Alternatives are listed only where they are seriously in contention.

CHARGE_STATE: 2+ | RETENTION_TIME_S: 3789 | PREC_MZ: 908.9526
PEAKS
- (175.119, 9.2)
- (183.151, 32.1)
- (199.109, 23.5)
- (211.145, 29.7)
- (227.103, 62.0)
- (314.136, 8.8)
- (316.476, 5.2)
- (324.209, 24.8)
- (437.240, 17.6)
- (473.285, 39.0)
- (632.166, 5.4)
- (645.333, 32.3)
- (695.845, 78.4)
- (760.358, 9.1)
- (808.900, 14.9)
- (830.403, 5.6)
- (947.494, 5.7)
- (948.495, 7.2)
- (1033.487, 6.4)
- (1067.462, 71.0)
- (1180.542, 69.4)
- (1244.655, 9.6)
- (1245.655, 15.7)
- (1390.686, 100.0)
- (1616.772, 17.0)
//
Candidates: {"ISPEPILC(cam)FDGDGAGLR": "99%"}
Elemental formula: C79H125N21O26S
Precursor mass error: +4.5 ppm
Explained intensity: 88%
Cleavages seen: 8 of 16
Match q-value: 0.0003
Neutral mass: 1815.891 Da
Peak assignments: {"1390.686": "y13", "695.845": "y13²⁺", "1067.462": "y10", "1180.542": "y11", "227.103": "internal PE", "473.285": "y5", "645.333": "y7", "183.151": "internal PI-CO", "211.145": "internal PI", "199.109": "internal PE-CO", "437.240": "internal PEPI", "1616.772": "y15", "808.900": "y15²⁺", "175.119": "y1", "760.358": "y8", "314.136": "internal SPE"}

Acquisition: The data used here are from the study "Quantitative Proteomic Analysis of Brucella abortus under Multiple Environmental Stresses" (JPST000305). Sample origin: Brucella abortus. Conditions of this sample: strain: 104-M; material: cells. The protease used was trypsin. Acquisition was done on Q Exactive.